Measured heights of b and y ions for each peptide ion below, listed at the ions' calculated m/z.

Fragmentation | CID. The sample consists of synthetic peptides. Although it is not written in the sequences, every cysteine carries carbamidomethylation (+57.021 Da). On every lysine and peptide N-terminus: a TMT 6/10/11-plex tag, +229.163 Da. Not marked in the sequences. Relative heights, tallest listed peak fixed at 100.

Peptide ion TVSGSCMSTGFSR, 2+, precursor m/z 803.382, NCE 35
262.151: 2 y2;
331.218: 40 b1;
393.184: 2 y7^2;
409.219: 2 y3;
430.286: 36 b2;
466.241: 10 y4;
473.199: 3 y8^2;
516.716: 2 y9^2;
517.318: 27 b3;
567.289: 13 y5;
574.340: 15 b4;
638.276: 1 y12^2;
654.321: 21 y6;
661.372: 19 b5;
785.361: 48 y7;
821.402: 35 b6;
945.392: 18 y8;
952.443: 34 b7;
1032.424: 18 y9;
1039.475: 29 b8;
1089.445: 51 y10;
1140.523: 14 b9;
1176.477: 100 y11;
1197.544: 21 b10;
1275.546: 65 y12;
1344.613: 16 b11;
1431.645: 18 b12

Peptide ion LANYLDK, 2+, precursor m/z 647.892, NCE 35
343.254: 31 b1;
376.276: 100 y1;
414.291: 19 b2;
476.769: 12 y6^2;
491.303: 18 y2;
528.334: 21 b3;
604.387: 53 y3;
691.398: 20 b4;
767.450: 16 y4;
804.482: 14 b5;
881.493: 22 y5;
919.509: 92 b6;
952.530: 40 y6

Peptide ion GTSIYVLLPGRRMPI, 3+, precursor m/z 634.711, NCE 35
229.155: 7 y2;
360.195: 7 y3;
413.739: 15 y7^2;
470.281: 11 y8^2;
475.271: 7 b3;
516.296: 22 y4;
526.823: 7 y9^2;
576.358: 11 y10^2;
588.355: 56 b4;
657.889: 4 y11^2;
693.919: 11 b11^2;
714.431: 7 y12^2;
751.419: 100 b5;
757.947: 11 y13^2;
771.970: 15 b12^2;
808.471: 15 y14^2;
826.472: 30 y7;
837.490: 30 b13^2;
850.487: 70 b6;
939.556: 4 y8;
963.571: 41 b7;
1076.655: 11 b8

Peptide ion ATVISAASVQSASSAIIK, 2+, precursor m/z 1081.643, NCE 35
301.207: 2 b1;
376.276: 68 y1;
402.255: 31 b2;
489.360: 51 y2;
501.323: 75 b3;
567.340: 3 y9^2;
602.444: 34 y3;
614.407: 83 b4;
616.874: 3 y10^2;
660.390: 3 y11^2;
673.481: 24 y4;
695.909: 5 y12^2;
701.440: 69 b5;
731.427: 8 y13^2;
760.513: 29 y5;
772.477: 66 b6;
831.485: 5 y15^2;
843.514: 100 b7;
847.545: 59 y6;
881.020: 3 y16^2;
918.582: 42 y7;
930.546: 66 b8;
931.543: 14 y17^2;
1005.614: 88 y8;
1029.614: 42 b9;
1133.673: 58 y9;
1157.673: 27 b10;
1232.741: 24 y10;
1244.705: 10 b11;
1315.742: 10 b12;
1319.773: 42 y11;
1390.810: 53 y12;
1402.774: 12 b13;
1461.847: 20 y13;
1489.806: 3 b14;
1548.879: 54 y14;
1560.843: 7 b15;
1661.964: 20 y15;
1673.927: 14 b16;
1787.011: 14 b17;
1862.080: 7 y17

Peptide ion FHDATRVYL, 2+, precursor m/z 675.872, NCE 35
295.165: 2 y2;
350.684: 3 b4^2;
377.239: 13 b1;
401.208: 1 b5^2;
419.227: 2 y7^2;
479.259: 32 b6^2;
487.756: 5 y8^2;
514.298: 14 b2;
528.793: 13 b7^2;
550.335: 2 y4;
610.325: 53 b8^2;
629.324: 100 b3;
651.382: 3 y5;
700.362: 5 b4;
722.420: 99 y6;
801.409: 3 b5;
837.446: 16 y7;
957.510: 1 b6;
974.505: 24 y8

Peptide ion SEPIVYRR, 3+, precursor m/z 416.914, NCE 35
175.119: 15 y1;
247.645: 3 y3^2;
297.180: 7 y4^2;
317.202: 5 b1;
331.220: 3 y2;
353.722: 2 y5^2;
402.248: 100 y6^2;
446.245: 42 b2;
466.769: 1 y7^2;
494.283: 10 y3;
537.811: 16 b7^2;
543.298: 9 b3;
593.352: 8 y4;
656.382: 13 b4;
755.450: 3 b5

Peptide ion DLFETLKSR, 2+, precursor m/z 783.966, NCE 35
262.151: 1 y2;
345.197: 23 b1;
417.274: 4 y5^2;
458.281: 11 b2;
555.329: 3 y7^2;
605.350: 12 b3;
611.871: 100 y8^2;
619.409: 5 y3;
653.395: 13 b7^2;
696.911: 13 b8^2;
732.493: 7 y4;
734.392: 22 b4;
833.541: 26 y5;
835.440: 6 b5;
948.524: 4 b6;
962.583: 12 y6;
1109.652: 16 y7;
1222.736: 16 y8;
1305.782: 3 b7;
1392.814: 7 b8